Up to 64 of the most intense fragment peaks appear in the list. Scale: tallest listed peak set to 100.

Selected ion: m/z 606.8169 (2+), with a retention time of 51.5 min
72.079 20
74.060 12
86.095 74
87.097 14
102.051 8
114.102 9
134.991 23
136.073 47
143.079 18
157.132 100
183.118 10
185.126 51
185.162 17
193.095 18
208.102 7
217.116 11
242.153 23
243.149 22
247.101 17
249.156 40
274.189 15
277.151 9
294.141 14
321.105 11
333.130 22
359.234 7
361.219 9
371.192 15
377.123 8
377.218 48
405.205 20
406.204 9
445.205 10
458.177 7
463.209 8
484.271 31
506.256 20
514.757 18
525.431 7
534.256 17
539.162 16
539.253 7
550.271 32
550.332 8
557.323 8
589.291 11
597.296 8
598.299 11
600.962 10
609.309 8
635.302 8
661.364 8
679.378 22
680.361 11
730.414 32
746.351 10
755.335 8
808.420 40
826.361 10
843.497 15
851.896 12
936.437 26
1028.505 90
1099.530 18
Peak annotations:
imm(V): 72.079
imm(L/I): 86.095
imm(L/I) 13C: 87.097
imm(Y): 136.073
a(2): 157.132
b(2): 185.126
b(3): 242.153
y(2): 274.189
a(4): 377.218
b(4): 405.205
y(8)^2+: 514.757
b(5): 534.256
y(9)^2+: 550.271
y(4): 550.332
parent-17^2+: 598.299
y(5)-18: 661.364
y(5): 679.378
y(6): 808.420
b(7): 826.361
y(8): 1028.505
y(9): 1099.530
Assignment: LAGYEEYIVR 0.99
Modifications: none; Chemical formula: C56H85N13O17; Monoisotopic mass: 1211.6186 Da; Error: +0.5 ppm; Explained intensity: 54%; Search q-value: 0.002; Protein match: Acetohydroxy-acid reductoisomerase (L484_004803, W9R9X3); Measured neutral mass: 1211.619 Da; Cleavage: one end was not made by the enzyme; Stretches of unproven order: V9-R10

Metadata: The sample is from Morus alba. Recorded for this sample: material: suspension culture cells; extract: total protein, phenol extraction, tryptic digest; time: 72 h. Proteins were cut into peptides with trypsin. Instrument: 6550 iFunnel Q-TOF LC/MS; fragmentation: CID.